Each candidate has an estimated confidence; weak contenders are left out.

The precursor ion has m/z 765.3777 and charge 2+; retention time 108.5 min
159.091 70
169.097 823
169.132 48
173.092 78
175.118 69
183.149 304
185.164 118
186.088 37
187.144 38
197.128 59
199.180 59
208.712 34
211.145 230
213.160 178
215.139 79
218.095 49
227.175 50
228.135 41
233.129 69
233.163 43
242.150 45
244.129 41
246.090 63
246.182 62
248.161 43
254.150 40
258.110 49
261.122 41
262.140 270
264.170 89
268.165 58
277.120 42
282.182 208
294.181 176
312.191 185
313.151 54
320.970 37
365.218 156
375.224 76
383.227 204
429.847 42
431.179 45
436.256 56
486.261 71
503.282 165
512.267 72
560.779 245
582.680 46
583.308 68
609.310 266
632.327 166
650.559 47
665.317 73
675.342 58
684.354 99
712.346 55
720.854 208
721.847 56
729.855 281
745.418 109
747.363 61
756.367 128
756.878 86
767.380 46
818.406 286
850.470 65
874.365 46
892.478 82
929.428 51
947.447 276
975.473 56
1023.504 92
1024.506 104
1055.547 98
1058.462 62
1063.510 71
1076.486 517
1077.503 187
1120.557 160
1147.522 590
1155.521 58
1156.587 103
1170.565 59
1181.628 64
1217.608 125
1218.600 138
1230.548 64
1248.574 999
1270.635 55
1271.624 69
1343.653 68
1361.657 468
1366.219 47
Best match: APLTAEEWEQIDK (0.99)
Modified residues: none; Molecular formula: C68H104N16O24; Calculated monoisotopic mass: 1528.7409 Da; Explained intensity: 66%; Species: Aquifex aeolicus; Termini: one end was not made by the enzyme
Assignments: 159.09 [imm W], 169.10 [b2], 173.09 [internal TA], 183.15 [internal PL-CO], 187.14 [internal LT-CO], 197.13 [internal LT-H2O], 211.15 [internal PL], 215.14 [internal LT], 242.15 [internal QI], 244.13 [y2-H2O], 258.11 [internal EQ], 262.14 [y2], 264.17 [b3-H2O], 282.18 [b3], 294.18 [internal PLT-H2O], 312.19 [internal PLT], 365.22 [b4-H2O], 375.22 [y3], 383.23 [b4], 431.18 [internal TAEE], 436.26 [b5-H2O], 486.26 [y4-NH3], 503.28 [y4], 583.31 [b6], 632.33 [y5], 684.35 [a7], 712.35 [b7], 720.85 [y12-H2O²⁺], 729.86 [y12²⁺], 756.37 [precursor-H2O²⁺], 818.41 [y6], 929.43 [y7-H2O], 947.45 [y7], 1076.49 [y8], 1147.52 [y9], 1155.52 [b10], 1230.55 [y10-H2O], 1248.57 [y10], 1343.65 [y11-H2O], 1361.66 [y11]

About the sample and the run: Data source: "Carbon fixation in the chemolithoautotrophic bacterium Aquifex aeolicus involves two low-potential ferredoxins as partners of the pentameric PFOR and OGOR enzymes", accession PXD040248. Organism(s): Aquifex aeolicus. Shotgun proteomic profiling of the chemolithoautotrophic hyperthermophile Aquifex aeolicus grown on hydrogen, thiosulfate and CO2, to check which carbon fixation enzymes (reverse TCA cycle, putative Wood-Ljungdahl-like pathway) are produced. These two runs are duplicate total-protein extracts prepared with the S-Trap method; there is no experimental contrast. Conditions of this sample: strain: VF5; material: cells; medium: SME mineral medium with thiosulfate under H2/CO2; time: late exponential phase; extract: total protein extract (5% SDS), S-Trap digestion. Protease for the digest: trypsin. The fragmentation method was HCD, and the measurements were made on Q Exactive.